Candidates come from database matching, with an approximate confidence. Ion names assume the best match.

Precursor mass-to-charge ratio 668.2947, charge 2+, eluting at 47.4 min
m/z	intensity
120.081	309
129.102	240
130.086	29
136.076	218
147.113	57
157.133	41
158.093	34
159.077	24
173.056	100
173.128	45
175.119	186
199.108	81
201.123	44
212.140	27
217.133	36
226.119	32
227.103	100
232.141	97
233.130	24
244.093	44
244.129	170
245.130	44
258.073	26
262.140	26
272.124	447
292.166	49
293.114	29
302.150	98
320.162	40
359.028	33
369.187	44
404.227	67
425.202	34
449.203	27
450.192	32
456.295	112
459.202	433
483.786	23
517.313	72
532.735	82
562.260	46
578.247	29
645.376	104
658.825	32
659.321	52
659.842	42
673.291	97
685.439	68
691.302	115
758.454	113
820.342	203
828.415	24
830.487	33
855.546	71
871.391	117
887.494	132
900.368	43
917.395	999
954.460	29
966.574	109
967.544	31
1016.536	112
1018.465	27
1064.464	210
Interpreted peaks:
* 175.119 = y_1
* 232.141 = y_2
* 562.260 = y_5
* 691.302 = y_6
* 820.342 = y_7
* 917.395 = y_8
* 459.202 = y_8^2
* 1064.464 = y_9
* 532.735 = y_9^2
* 173.056 = b_2
* 272.124 = b_3
* 158.093 = y_1-17
* 673.291 = y_6-18
* 900.368 = y_8-17
* 450.192 = y_8-18^2
* 244.129 = a_3
* 199.108 = int. PE-28
* 217.133 = int. FP-28
* 227.103 = int. PE
* 244.093 = int. NE
* 245.130 = int. FP
* 120.081 = imm F
Assignment: DGVFPET(+27.99)SNEGR
Probability: 0.85
Lower-ranked matches: n/a
Modified residues: formylation on T7
Calculated monoisotopic mass: 1334.5739 Da
Mass error: +0.7 ppm
Backbone bonds with an ion: 8 of 11
Order not fixed by the main ion series: D1-G2, S8-E10

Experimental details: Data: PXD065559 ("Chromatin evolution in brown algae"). Experimental condition: organism: Undaria pinnatifida; medium: Provasoli enriched seawater; extract: acid-extracted histones, in-gel trypsin digest; method: Orbitrap Astral, data-dependent acquisition. Digestion: trypsin. Ion dissociation was performed by HCD.